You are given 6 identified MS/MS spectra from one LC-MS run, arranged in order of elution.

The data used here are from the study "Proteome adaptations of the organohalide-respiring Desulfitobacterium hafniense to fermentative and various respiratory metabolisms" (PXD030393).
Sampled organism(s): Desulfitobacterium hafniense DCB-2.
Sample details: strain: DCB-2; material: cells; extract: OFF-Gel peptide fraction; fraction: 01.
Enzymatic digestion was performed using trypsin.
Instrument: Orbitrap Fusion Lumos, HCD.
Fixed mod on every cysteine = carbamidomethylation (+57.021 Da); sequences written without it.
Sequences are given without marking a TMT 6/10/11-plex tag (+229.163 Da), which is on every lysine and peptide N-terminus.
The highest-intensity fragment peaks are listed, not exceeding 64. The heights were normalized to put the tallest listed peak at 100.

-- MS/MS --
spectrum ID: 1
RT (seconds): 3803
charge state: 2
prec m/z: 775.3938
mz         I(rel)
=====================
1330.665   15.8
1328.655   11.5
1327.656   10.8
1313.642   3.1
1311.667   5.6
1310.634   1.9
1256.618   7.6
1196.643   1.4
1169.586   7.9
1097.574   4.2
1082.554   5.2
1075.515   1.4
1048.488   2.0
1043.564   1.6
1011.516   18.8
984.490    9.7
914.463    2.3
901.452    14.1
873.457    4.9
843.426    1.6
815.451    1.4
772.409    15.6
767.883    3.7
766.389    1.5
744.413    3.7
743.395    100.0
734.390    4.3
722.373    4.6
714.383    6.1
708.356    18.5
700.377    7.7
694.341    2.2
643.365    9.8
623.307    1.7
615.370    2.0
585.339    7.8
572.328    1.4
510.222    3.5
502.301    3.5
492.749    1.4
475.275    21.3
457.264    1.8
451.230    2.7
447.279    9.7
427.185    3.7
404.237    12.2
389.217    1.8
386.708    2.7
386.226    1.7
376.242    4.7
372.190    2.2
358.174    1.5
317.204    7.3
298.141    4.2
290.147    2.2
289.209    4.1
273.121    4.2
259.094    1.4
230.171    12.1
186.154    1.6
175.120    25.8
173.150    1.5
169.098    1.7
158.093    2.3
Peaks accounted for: y1 at 175.120, y2 at 290.147, y3 at 389.217, y4 at 502.301, y9 at 1075.515, b1 at 317.204, b2 at 404.237, b3 at 475.275, b4 at 572.328, b5 at 643.365, b6 at 772.409, b7 at 901.452, b8 at 1048.488, y1-NH3 at 158.093, y2-NH3 at 273.121, y3-NH3 at 372.190, y5-CH4SO at 585.339, y6-CH4SO at 714.383, y7-CH4SO at 843.426, y8-CH4SO at 914.463, y9-CH4SO at 1011.516, y10-CH4SO at 1082.554, y11-CH4SO at 1169.586, b2-H2O at 386.226, b3-H2O at 457.264, b8-CH4SO at 984.490, b9-CH4SO at 1097.574, b10-CH4SO at 1196.643, b11-CH4SO at 1311.667, a1 at 289.209, a2 at 376.242, a3 at 447.279, a5 at 615.370, a6 at 744.413, a7 at 873.457, parent-CH4SO^2 at 743.395, parent-H2O^2 at 766.389, internal PAE at 298.141, internal PAEE at 427.185, tag ion at 230.171
Potential peptides:
1) SSAPAEEM(+15.99)LVDR - 99%
Mass error: +4.8 ppm | Residues the ladder does not order: none

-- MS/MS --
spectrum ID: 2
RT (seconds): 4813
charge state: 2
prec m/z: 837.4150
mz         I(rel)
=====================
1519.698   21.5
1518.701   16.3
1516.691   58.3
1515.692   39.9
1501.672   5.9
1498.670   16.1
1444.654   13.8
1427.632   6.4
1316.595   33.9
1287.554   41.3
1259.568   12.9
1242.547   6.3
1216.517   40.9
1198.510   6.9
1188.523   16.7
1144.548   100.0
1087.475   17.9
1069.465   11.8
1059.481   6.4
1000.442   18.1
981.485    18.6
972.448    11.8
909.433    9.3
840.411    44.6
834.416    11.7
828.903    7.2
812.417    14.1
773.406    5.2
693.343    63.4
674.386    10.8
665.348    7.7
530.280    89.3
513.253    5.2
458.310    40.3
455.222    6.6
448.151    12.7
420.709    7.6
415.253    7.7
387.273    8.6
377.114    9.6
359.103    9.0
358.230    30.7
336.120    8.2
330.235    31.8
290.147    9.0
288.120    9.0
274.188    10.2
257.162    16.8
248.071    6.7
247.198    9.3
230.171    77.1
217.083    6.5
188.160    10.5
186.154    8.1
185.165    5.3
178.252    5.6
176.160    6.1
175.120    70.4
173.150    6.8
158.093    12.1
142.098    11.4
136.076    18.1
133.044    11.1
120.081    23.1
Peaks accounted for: y1 at 175.120, y2 at 274.188, y3 at 387.273, y4 at 458.310, y6 at 674.386, y7 at 834.416, y8 at 981.485, y9 at 1144.548, y10 at 1259.568, y11 at 1316.595, b1 at 358.230, b2 at 415.253, b3 at 530.280, b4 at 693.343, b5 at 840.411, b6 at 1000.442, b7 at 1087.475, b8 at 1216.517, b9 at 1287.554, y1-NH3 at 158.093, y2-NH3 at 257.162, y10-NH3 at 1242.547, b3-NH3 at 513.253, b7-H2O at 1069.465, b8-H2O at 1198.510, a1 at 330.235, a4 at 665.348, a5 at 812.417, a6 at 972.448, a7 at 1059.481, a8 at 1188.523, parent-NH3^2 at 828.903, internal SE at 217.083, internal CS at 248.071, internal SEA at 288.120, internal GDY at 336.120, internal CSE-H2O at 359.103, internal CSE at 377.114, internal CSEA at 448.151, Imm-F at 120.081, Imm-C(cam) at 133.044, Imm-Y at 136.076, tag ion at 230.171
Potential peptides:
1) QGDYFCSEAIVR - 99%
Mass error: +4.3 ppm | Residues the ladder does not order: none

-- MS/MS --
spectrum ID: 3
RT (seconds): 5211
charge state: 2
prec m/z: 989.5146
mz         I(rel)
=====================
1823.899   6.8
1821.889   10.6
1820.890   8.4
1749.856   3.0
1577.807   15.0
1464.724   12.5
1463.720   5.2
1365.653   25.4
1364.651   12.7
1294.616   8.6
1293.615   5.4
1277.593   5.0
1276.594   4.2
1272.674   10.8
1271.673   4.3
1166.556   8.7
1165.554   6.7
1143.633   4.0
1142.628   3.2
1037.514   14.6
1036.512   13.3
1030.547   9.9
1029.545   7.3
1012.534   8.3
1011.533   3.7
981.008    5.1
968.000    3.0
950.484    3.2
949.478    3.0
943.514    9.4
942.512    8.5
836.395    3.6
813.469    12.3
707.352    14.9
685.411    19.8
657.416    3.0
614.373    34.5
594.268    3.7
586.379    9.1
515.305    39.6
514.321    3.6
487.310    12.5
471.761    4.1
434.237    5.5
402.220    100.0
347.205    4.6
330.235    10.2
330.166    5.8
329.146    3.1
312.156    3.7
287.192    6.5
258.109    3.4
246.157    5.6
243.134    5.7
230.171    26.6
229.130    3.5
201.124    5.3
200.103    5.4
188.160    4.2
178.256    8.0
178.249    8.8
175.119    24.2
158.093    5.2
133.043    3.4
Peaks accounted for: y1 at 175.119, y2 at 246.157, y3 at 347.205, y4 at 434.237, y5 at 594.268, y6 at 707.352, y7 at 836.395, y8 at 949.478, y9 at 1036.512, y10 at 1165.554, y11 at 1293.615, y12 at 1364.651, y13 at 1463.720, b1 at 287.192, b2 at 402.220, b3 at 515.305, b4 at 614.373, b5 at 685.411, b6 at 813.469, b7 at 942.512, b8 at 1029.545, b9 at 1142.628, b10 at 1271.673, y1-NH3 at 158.093, y2-NH3 at 229.130, y11-NH3 at 1276.594, b8-H2O at 1011.533, a3 at 487.310, a4 at 586.379, a5 at 657.416, internal AQ at 200.103, internal SL at 201.124, internal LE at 243.134, internal QE at 258.109, internal ESL-H2O at 312.156, internal AQE at 329.146, internal ESL at 330.166, Imm-C(cam) at 133.043, tag ion at 230.171, b7 isotope at 943.514, y8 isotope at 950.484, y9 isotope at 1037.514, b9 isotope at 1143.633, y10 isotope at 1166.556, y11-NH3 isotope at 1277.593
Potential peptides:
1) GDIVAQESLELCSTAR - 99%
Mass error: +5.4 ppm | Residues the ladder does not order: none

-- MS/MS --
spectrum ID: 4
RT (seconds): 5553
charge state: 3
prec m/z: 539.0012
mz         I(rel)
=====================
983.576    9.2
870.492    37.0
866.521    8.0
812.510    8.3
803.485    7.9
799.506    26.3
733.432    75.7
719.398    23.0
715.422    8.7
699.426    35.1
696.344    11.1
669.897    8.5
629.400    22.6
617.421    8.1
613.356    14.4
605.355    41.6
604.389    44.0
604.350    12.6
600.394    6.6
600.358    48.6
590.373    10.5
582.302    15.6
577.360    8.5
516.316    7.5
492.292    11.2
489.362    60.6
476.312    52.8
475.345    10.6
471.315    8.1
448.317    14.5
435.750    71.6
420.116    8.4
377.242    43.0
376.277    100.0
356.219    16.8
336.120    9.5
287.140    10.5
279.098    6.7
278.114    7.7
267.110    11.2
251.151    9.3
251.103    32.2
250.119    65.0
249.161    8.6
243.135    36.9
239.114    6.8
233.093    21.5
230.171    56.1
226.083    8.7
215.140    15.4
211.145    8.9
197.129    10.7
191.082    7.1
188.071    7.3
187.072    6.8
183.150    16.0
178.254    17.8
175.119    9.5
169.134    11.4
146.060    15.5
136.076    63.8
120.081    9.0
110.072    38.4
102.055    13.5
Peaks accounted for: y1 at 376.277, y2 at 489.362, y3 at 617.421, y5 at 803.485, b2 at 471.315, b3 at 600.358, b4 at 699.426, b5 at 812.510, y3-NH3 at 600.394, Imm-E at 102.055, tag ion at 230.171
Potential peptides:
1) QLEVLGEQIK - 99%
Mass error: +3.7 ppm | Residues the ladder does not order: Q1-L2, G6-E7

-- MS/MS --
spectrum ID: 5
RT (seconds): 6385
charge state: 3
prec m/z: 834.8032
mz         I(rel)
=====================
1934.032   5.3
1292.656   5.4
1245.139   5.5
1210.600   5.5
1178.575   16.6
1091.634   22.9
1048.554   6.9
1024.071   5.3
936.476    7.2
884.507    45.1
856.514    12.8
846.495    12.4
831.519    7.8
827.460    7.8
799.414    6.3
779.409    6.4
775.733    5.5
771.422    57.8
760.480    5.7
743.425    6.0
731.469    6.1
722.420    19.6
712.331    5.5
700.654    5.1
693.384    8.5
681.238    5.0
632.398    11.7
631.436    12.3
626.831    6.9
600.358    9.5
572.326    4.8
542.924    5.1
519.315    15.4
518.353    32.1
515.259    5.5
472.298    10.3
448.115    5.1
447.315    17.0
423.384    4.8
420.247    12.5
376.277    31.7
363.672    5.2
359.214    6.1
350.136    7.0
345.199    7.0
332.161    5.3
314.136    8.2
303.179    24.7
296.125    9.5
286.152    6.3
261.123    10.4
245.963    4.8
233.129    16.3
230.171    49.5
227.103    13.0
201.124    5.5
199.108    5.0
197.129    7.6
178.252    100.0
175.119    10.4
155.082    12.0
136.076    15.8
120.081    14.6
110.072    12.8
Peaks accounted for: y1 at 376.277, y2 at 447.315, y3 at 518.353, y4 at 631.436, y5 at 760.480, y6 at 831.519, y8 at 1091.634, b1 at 359.214, b2 at 472.298, b3 at 600.358, b5 at 771.422, b6 at 884.507, a5 at 743.425, a6 at 856.514, internal PES-H2O at 296.125, internal PES at 314.136, internal PYA at 332.161, Imm-Y at 136.076, tag ion at 230.171
Potential peptides:
1) ELQGNIPESLTPYAEIAAK - 99%
Mass error: +3.8 ppm | Residues the ladder does not order: G4-N5, P7-T11, P12-Y13

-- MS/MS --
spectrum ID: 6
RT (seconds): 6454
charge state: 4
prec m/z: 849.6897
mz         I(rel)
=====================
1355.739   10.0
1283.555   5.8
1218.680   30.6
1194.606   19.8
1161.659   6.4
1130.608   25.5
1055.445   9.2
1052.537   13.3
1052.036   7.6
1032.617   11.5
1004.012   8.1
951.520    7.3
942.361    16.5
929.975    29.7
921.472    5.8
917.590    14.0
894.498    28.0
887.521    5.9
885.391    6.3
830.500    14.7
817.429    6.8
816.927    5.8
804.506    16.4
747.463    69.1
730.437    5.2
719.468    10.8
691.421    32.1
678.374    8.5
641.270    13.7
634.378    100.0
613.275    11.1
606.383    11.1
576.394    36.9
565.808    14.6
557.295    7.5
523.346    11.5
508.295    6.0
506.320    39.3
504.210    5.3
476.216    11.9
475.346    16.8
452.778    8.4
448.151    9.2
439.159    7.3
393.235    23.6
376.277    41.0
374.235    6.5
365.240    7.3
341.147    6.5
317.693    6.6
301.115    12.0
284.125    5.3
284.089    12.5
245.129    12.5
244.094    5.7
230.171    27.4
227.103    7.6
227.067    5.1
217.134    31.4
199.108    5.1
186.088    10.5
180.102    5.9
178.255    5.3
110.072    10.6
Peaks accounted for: y1 at 376.277, y2 at 475.346, y3 at 576.394, y4 at 691.421, y5 at 804.506, y6 at 917.590, y7 at 1032.617, y8 at 1161.659, y9 at 1218.680, y10 at 1355.739, y10^2 at 678.374, y13^2 at 816.927, y15^2 at 929.975, y17^2 at 1052.036, b1 at 393.235, b2 at 506.320, b3 at 634.378, b4 at 747.463, b5 at 894.498, b6 at 951.520, b8 at 1194.606, y7-NH3^2 at 508.295, b4-NH3 at 730.437, b5-CH4SO at 830.500, b6-CH4SO at 887.521, b8-CH4SO at 1130.608, a1 at 365.240, a3 at 606.383, a4 at 719.468, internal GQ at 186.088, internal PE-CO at 199.108, internal PF-CO at 217.134, internal PE at 227.103, internal QD at 244.094, internal PF at 245.129, internal PEG at 284.125, internal GQD at 301.115, internal PEGG at 341.147, internal HGED at 439.159, internal M(+15.99)GQD at 448.151, internal PEGGY at 504.210, internal PEGGYH at 641.270, Imm-H at 110.072, tag ion at 230.171, y13^2 isotope at 817.429, y17^2 isotope at 1052.537
Potential peptides:
1) YLQLM(+15.99)GQDVPFPEGGYHGEDLIDTVK - 99%
Mass error: +4.0 ppm | Residues the ladder does not order: Q7-D8, P10-F11, P12-E13, G14-Y16